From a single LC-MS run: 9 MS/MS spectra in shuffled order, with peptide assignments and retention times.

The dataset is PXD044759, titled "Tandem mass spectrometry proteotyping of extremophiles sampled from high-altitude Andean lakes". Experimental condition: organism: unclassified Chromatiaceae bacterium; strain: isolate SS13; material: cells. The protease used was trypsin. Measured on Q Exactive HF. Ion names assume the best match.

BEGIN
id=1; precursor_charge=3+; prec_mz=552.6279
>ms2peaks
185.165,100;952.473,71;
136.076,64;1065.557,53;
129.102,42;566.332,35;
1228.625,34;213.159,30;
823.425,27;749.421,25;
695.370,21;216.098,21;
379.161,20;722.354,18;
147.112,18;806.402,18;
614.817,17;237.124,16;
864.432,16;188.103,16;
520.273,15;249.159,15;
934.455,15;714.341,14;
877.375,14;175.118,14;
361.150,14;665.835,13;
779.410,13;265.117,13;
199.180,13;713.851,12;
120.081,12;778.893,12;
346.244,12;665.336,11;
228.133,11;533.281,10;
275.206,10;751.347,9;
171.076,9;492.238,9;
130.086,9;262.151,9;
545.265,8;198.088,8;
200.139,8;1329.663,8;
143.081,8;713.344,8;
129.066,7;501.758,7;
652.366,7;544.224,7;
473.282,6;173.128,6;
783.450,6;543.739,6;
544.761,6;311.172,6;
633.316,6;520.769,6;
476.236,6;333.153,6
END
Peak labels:
147.112	y1
275.206	y2
346.244	y3
566.332	y5
695.370	y6
823.425	y7
952.473	y8
1065.557	y9
533.281	y9++
1228.625	y10
614.817	y10++
1329.663	y11
665.336	y11++
722.354	y12++
778.893	y13++
213.159	b2
129.102	y1-H2O
130.086	y1-NH3
806.402	y7-NH3
934.455	y8-H2O
713.344	y12-H2O++
713.851	y12-NH3++
185.165	a2
188.103	int(NT-CO)
198.088	int(NT-H2O)
200.139	int(AK)
216.098	int(NT)
228.133	int(LN)
237.124	int(TY-CO)
265.117	int(TY)
361.150	int(NTY-H2O)
379.161	int(NTY)
136.076	Imm-Y
665.835	y11++ M+1
Peptide: VLNTYIEQEGYAKK
Estimated confidence: 0.99
RT: 11.7 min

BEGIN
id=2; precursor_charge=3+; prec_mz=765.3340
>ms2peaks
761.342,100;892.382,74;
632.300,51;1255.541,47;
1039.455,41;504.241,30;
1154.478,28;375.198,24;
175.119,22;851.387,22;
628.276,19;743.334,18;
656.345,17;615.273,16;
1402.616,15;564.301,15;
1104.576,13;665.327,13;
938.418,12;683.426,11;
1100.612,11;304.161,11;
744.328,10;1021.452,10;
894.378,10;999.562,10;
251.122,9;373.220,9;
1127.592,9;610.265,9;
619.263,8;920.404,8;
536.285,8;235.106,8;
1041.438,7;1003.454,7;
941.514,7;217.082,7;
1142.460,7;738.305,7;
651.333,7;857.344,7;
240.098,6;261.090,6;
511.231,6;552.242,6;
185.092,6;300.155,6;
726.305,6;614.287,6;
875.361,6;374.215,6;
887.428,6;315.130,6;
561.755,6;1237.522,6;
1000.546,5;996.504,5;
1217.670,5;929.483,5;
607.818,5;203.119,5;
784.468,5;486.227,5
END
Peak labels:
175.119	y1
304.161	y2
375.198	y3
504.241	y4
632.300	y5
761.342	y6
892.382	y7
1154.478	y9
300.155	b3
536.285	b5
665.327	b6
851.387	b8
938.418	b9
1255.541	b12
628.276	b12++
1402.616	b13
486.227	y4-H2O
614.287	y5-H2O
615.273	y5-NH3
743.334	y6-H2O
875.361	y7-NH3
920.404	b9-H2O
1021.452	b10-H2O
511.231	b10-H2O++
561.755	b11-H2O++
1237.522	b12-H2O
619.263	b12-H2O++
217.082	int(ES)
261.090	int(ME)
Peptide: LGEVHEGESTTDFMEQEAER
Estimated confidence: 0.99
RT: 13.3 min

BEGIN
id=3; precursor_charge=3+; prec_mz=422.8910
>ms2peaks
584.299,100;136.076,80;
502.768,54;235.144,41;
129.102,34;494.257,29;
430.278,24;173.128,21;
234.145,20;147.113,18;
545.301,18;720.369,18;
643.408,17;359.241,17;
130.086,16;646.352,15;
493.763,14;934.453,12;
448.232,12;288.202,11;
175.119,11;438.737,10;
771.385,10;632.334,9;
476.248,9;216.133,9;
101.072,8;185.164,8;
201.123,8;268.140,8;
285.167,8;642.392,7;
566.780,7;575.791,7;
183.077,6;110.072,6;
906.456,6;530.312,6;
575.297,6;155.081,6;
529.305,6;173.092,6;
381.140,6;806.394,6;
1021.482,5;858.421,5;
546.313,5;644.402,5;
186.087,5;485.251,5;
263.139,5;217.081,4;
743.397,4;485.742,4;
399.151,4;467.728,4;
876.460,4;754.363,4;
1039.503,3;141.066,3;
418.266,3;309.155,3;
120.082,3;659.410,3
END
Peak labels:
147.113	y1
234.145	y2
476.248	y5
720.369	y7
438.737	y8++
502.768	y9++
584.299	y10++
263.139	b2
129.102	y1-H2O
130.086	y1-NH3
216.133	y2-H2O
173.092	y3-NH3++
493.763	y9-H2O++
494.257	y9-NH3++
575.297	y10-H2O++
575.791	y10-NH3++
235.144	a2
186.087	int(GQ)
285.167	int(QR)
448.232	int(YQR)
101.072	Imm-Q
120.082	Imm-F
136.076	Imm-Y
Peptide: VYQRPFGGQSK
Estimated confidence: 0.99
RT: 8.8 min

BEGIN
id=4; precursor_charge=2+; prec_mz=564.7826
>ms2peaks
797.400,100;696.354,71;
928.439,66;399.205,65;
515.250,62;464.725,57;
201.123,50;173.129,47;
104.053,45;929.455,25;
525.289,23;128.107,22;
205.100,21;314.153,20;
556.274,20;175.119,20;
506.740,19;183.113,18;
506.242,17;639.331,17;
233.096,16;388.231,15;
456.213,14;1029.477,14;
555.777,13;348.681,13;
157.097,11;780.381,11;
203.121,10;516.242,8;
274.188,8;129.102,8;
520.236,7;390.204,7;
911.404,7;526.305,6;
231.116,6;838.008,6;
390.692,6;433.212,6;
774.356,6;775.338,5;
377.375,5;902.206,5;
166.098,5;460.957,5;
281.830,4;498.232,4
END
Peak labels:
175.119	y1
274.188	y2
388.231	y3
525.289	y4
639.331	y5
696.354	y6
348.681	y6++
797.400	y7
399.205	y7++
928.439	y8
464.725	y8++
515.250	y9++
201.123	b2
433.212	b4
780.381	y7-NH3
390.204	y7-H2O++
390.692	y7-NH3++
456.213	y8-NH3++
506.242	y9-H2O++
506.740	y9-NH3++
183.113	b2-H2O
314.153	b3-H2O
173.129	a2
555.777	precursor-H2O++
556.274	precursor-NH3++
205.100	int(TM-CO)
233.096	int(TM)
104.053	Imm-M
Peptide: VTMTGNHNVR
Estimated confidence: 0.99
RT: 7.6 min

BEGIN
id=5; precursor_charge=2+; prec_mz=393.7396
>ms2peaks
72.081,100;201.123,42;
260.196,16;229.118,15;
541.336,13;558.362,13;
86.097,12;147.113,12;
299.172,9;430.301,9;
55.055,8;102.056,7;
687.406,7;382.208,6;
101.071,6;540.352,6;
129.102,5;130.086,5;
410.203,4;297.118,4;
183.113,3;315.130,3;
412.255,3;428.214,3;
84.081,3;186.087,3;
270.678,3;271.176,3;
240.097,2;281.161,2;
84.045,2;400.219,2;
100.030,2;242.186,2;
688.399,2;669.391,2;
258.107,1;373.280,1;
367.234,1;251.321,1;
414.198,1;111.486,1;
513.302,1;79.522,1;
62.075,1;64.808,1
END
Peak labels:
147.113	y1
260.196	y2
373.280	y3
430.301	y4
558.362	y5
687.406	y6
229.118	b2
414.198	b4
129.102	y1-H2O
130.086	y1-NH3
242.186	y2-H2O
541.336	y5-NH3
669.391	y6-H2O
201.123	a2
186.087	int(QG)
240.097	int(EQ-H2O)
258.107	int(EQ)
297.118	int(EQG-H2O)
299.172	int(QGI)
315.130	int(EQG)
412.255	int(QGII)
428.214	int(EQGI)
72.081	Imm-V
84.045	Imm-E-H2O
84.081	Imm-K-NH3
86.097	Imm-L/I
101.071	Imm-Q
102.056	Imm-E
Peptide: VEQGIIK
Estimated confidence: 0.99
RT: 10.0 min

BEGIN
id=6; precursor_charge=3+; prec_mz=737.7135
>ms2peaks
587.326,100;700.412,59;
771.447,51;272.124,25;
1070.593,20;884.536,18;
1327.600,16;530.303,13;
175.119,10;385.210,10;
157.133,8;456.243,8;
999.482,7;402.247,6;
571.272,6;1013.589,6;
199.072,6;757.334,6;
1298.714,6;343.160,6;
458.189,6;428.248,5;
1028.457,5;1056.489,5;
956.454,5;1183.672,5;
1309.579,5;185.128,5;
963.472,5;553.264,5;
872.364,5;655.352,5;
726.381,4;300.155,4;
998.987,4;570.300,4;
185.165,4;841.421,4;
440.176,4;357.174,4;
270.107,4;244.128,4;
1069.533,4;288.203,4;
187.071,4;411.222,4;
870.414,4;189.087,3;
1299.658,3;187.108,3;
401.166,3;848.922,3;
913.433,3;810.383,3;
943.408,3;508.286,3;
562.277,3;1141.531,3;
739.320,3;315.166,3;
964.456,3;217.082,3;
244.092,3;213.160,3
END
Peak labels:
175.119	y1
288.203	y2
402.247	y3
530.303	y4
587.326	y5
700.412	y6
771.447	y7
884.536	y8
1013.589	y9
1070.593	y10
1183.672	y11
1298.714	y12
272.124	b3
385.210	b4
456.243	b5
571.272	b6
913.433	b10
1028.457	b11
1141.531	b12
1327.600	b14
570.300	y5-NH3
553.264	b6-H2O
1309.579	b14-H2O
244.128	a3
428.248	a5
157.133	int(LA-CO)
185.128	int(LA)
185.165	int(VL-CO)
187.071	int(AD)
189.087	int(ST)
199.072	int(TD-H2O)
213.160	int(VL)
217.082	int(TD)
244.092	int(ADG)
270.107	int(DGP)
300.155	int(LAD)
343.160	int(GPST)
357.174	int(LADG)
401.166	int(PSTD)
Peptide: GDVLADGPSTDLGELALGQNLR
Estimated confidence: 0.99
RT: 19.4 min

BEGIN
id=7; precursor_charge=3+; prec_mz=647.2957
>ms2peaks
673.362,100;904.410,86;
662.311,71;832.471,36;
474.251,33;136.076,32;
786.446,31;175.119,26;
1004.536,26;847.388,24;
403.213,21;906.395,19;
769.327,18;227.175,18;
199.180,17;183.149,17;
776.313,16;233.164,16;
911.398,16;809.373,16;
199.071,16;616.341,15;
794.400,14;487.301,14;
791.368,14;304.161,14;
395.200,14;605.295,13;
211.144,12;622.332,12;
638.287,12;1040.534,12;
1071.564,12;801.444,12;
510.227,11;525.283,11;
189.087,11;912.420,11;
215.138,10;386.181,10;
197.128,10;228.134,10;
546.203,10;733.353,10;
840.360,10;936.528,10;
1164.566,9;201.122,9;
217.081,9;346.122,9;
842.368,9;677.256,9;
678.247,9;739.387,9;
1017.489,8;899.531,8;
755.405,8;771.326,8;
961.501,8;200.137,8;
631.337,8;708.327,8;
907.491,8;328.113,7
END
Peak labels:
175.119	y1
403.213	y3
474.251	y4
605.295	y5
662.311	y6
733.353	y7
847.388	y9
904.410	y10
1017.489	y11
1164.566	y12
346.122	b3
546.203	b5
677.256	b6
776.313	b7
386.181	y3-NH3
328.113	b3-H2O
228.134	int(IGG)
Peptide: ETDAEMVFIGGGAGMAPMR
Estimated confidence: 0.99
RT: 19.4 min

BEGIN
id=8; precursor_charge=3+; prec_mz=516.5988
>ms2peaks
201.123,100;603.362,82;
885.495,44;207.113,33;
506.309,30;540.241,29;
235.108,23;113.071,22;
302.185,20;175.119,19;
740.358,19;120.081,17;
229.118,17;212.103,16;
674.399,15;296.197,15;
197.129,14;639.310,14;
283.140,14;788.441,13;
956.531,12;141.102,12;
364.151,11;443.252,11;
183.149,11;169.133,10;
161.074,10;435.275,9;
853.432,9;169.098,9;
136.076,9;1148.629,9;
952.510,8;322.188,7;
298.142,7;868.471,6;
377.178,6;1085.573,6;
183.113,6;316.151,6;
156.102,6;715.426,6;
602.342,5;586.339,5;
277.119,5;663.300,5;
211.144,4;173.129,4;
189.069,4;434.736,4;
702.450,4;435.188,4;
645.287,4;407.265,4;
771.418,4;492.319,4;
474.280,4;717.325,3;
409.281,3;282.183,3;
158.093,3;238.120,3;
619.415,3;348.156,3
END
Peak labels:
175.119	y1
322.188	y2
435.275	y3
506.309	y4
603.362	y5
302.185	y5++
674.399	y6
788.441	y7
885.495	y8
443.252	y8++
956.531	y9
1085.573	y10
229.118	b2
316.151	b3
663.300	b6
158.093	y1-NH3
586.339	y5-NH3
771.418	y7-NH3
868.471	y8-NH3
434.736	y8-NH3++
298.142	b3-H2O
645.287	b6-H2O
201.123	a2
141.102	int(AP-CO)
169.098	int(AP)
207.113	int(SF-CO)
212.103	int(PN)
235.108	int(SF)
277.119	int(FE)
282.183	int(PAI)
283.140	int(APN)
348.156	int(FEA)
364.151	int(SFE)
435.188	int(SFEA)
120.081	Imm-F
Peptide: DISFEAPNAPAIFR
Estimated confidence: 0.99
Likely also present: GMPIPVVITVYSDR [z=3] - b2 189.069, y3 377.178, y4 540.241, y5 639.310, y6 740.358, y8 952.510, y10 1148.629
RT: 19.3 min

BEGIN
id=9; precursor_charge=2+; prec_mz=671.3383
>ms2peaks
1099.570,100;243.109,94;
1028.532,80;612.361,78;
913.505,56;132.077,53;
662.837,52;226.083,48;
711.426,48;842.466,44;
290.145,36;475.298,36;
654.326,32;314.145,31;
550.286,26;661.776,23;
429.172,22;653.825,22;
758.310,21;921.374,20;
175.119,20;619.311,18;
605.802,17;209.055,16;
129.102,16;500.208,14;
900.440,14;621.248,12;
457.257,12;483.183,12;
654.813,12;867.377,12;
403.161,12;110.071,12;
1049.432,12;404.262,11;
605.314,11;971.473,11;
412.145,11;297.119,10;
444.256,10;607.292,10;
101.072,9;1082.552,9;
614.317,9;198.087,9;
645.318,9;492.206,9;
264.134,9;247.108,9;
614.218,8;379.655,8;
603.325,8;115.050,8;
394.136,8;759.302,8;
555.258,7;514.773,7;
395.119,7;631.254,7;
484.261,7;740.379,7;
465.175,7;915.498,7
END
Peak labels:
404.262	y3
475.298	y4
612.361	y5
711.426	y6
842.466	y7
913.505	y8
457.257	y8++
1028.532	y9
514.773	y9++
1099.570	y10
550.286	y10++
614.317	y11++
243.109	b2
314.145	b3
429.172	b4
500.208	b5
631.254	b6
867.377	b8
129.102	y1-H2O
1082.552	y10-NH3
605.314	y11-H2O++
605.802	y11-NH3++
226.083	b2-NH3
297.119	b3-NH3
412.145	b4-NH3
483.183	b5-NH3
614.218	b6-NH3
101.072	Imm-Q
110.071	Imm-H
Peptide: NQADAMVHATRK
Estimated confidence: 0.99
RT: 7.7 min